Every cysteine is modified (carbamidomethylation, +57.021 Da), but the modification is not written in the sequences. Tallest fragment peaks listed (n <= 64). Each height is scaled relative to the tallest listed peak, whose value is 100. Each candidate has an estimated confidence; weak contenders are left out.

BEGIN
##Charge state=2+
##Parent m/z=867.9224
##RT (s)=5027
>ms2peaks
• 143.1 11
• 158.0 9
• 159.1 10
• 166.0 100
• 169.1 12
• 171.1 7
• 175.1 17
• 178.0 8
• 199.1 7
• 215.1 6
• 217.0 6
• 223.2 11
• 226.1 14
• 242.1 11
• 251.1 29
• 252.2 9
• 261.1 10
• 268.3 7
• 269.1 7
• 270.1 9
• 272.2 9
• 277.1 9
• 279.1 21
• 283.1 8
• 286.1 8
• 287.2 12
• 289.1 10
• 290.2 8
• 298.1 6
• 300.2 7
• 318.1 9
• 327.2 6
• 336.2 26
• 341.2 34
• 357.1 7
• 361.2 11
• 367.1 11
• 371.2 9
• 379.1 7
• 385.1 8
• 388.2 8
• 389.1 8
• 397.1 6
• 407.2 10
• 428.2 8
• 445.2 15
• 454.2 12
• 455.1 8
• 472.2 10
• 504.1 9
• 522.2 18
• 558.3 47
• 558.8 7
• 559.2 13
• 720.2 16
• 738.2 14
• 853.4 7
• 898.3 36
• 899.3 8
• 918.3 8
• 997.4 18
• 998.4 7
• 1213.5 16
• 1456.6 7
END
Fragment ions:
158.0: y1-NH3
166.0: b1
175.1: y1
215.1: y2-NH3
251.1: a2
261.1: b2-H2O
272.2: y3-NH3
279.1: b2
289.1: y3
318.1: b3-H2O
336.2: b3
371.2: y4-NH3
379.1: a4
388.2: y4
407.2: b4
428.2: y5-NH3
445.2: y5
504.1: b5-H2O
522.2: b5
558.3: y6
720.2: b7-H2O
738.2: b7
898.3: y10
899.3: y10 isotope
997.4: y11
998.4: y11 isotope
1213.5: y13
1456.6: y16
Best candidate: (fo)-HLGADTDVPAGDIGVGGR (90%)
Formula: C72H115N23O27; Calculated monoisotopic mass: 1733.8333 Da; Precursor mass error: -1.7 ppm; Bond coverage: 12 of 17; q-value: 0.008; Source protein: NADP-specific glutamate dehydrogenase (gdhA, P00370); Location: 157-174; Species: Escherichia coli; Observed mass: 1733.830 Da; Order taken from the database: T6-D7, P9-D12

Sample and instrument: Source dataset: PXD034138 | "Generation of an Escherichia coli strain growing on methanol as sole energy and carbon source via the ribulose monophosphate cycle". The sample under study is from Escherichia coli. The study compares the proteome of an ancestral methanol-dependent Escherichia coli strain (BW25113 ΔfrmA ΔtpiA expressing mdh, hps and phi) grown on methanol plus pyruvate with that of an evolved synthetic methylotroph grown on methanol alone. Five biological replicate cultures per strain were harvested at mid-exponential phase and analysed by label-free proteomics. The sample: material: cells. The digesting enzyme was trypsin. Acquisition instrument: Orbitrap Fusion Lumos. MS2 resolution: low (0.5 m/z tolerance).